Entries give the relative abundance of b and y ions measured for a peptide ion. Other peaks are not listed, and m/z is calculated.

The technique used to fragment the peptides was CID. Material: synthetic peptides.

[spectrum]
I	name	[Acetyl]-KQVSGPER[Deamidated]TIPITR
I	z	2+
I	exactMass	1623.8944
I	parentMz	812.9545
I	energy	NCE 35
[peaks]
486.303[9999] y4,
1140.637[4899] y10,
1139.605[3501] b10,
1227.669[3501] y11,
700.435[3401] y6,
1083.616[2400] y9,
768.389[2300] b7,
727.902[1999] y13++,
1326.738[1500] y12,
599.388[1300] y5,
485.272[1100] b4,
398.240[1000] b3,
857.520[800] y7,
542.293[600] b5,
725.899[600] b13++,
1026.521[500] b9,
925.474[400] b8,
1450.790[400] b13,
276.167[300] y2,
570.306[300] b10++,
614.338[300] y11++,
663.872[300] y12++,
675.375[300] b12++,
1349.742[300] b12,
299.171[200] b2,
389.251[200] y3,
570.822[200] y10++,
618.833[200] b11++,
639.346[200] b6,
1454.796[200] y13,
384.698[100] b7++,
986.563[100] y8,
1236.658[100] b11

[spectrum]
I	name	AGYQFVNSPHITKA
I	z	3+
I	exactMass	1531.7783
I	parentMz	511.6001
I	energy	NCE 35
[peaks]
557.306[9999] y10++,
483.772[4599] y9++,
621.336[3601] y11++,
292.129[3000] b3,
702.867[2800] y12++,
731.378[2300] y13++,
434.238[2199] y8++,
377.216[1500] y7++,
420.188[1500] b4,
666.325[1500] b6,
567.256[1300] b5,
658.325[700] b12++,
867.400[700] b8,
285.174[600] y5++,
722.373[500] b13++,
218.150[400] y2,
319.198[400] y3,
333.700[400] y6++,
753.425[400] y7,
432.282[300] y4,
551.259[300] b10++,
569.341[300] y5,
607.801[300] b11++,
780.367[300] b7,
966.537[100] y9

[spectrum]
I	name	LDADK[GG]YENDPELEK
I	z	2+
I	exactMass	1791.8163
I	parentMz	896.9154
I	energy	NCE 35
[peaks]
615.335[9999] y5,
1178.496[4699] b9,
1136.511[4599] y9,
973.447[3000] y8,
782.860[2400] y12++,
689.828[2300] y10++,
840.373[2300] y13++,
844.405[2300] y7,
820.384[1899] b6,
657.320[1800] b5,
730.362[1400] y6,
949.426[1100] b7,
389.239[800] y3,
747.341[700] y11++,
1063.469[700] b8,
1378.649[600] y10,
1517.675[600] b12,
1646.718[600] b13,
1404.591[400] b11,
276.155[300] y2,
415.182[300] b4,
823.863[300] b13++,
487.227[200] y8++,
518.282[100] y4,
1493.675[100] y11

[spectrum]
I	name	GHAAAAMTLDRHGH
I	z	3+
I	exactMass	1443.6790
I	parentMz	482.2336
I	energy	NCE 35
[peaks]
625.807[9999] y12++,
590.288[1999] y11++,
645.312[1899] b13++,
195.088[1800] b2,
554.769[1100] y10++,
470.221[800] b10++,
616.801[800] b12++,
253.633[700] y4++,
266.125[700] b3,
418.212[500] y7++,
519.251[500] y9++,
621.285[500] y5,
156.077[400] y1,
506.258[400] y4,
548.272[400] b11++,
610.277[400] b7,
367.688[300] y6++,
213.098[200] y2,
337.162[200] b4,
350.157[200] y3,
408.199[200] b5,
711.324[200] b8,
734.369[200] y6,
835.417[200] y7,
939.435[200] b10,
1095.536[200] b11,
240.122[100] b6++,
311.146[100] y5++,
694.336[100] y13++

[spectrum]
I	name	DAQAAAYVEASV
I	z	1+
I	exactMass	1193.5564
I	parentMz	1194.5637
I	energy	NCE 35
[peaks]
990.453[9999] b10,
1077.485[8100] b11,
919.416[5898] b9,
790.373[4299] b8,
691.305[2199] b7,
528.241[600] b6,
667.330[600] y6,
738.367[300] y7,
809.404[300] y8,
457.204[200] b5,
504.266[200] y5,
1079.537[200] y11

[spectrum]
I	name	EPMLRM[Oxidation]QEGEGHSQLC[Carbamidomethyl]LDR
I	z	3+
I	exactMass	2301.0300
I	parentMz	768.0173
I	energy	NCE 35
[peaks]
891.435[9999] y7,
804.403[5652] y6,
749.824[5219] b13++,
543.261[4785] y9++,
1064.466[4785] b18++,
636.294[4349] y11++,
676.345[4349] y5,
706.308[3479] b12++,
514.751[3045] y8++,
563.261[2609] y4,
627.328[1740] b5,
637.779[1740] b11++,
1031.465[1740] b8,
1217.529[1740] b10,
916.412[1305] y15++,
972.954[1305] y16++,
1028.494[1305] y8,
1085.516[1305] y9,
403.230[870] y3,
516.236[870] b8++,
607.783[870] y10++,
609.268[870] b10++,
700.815[870] y12++,
813.854[870] b14++,
838.362[870] y14++,
870.396[870] b15++,
902.422[870] b7,
950.411[870] b16++,
1038.475[870] y17++,
1087.001[870] y18++,
1274.550[870] b11,
402.705[435] y6++,
544.747[435] b9++,
1006.953[435] b17++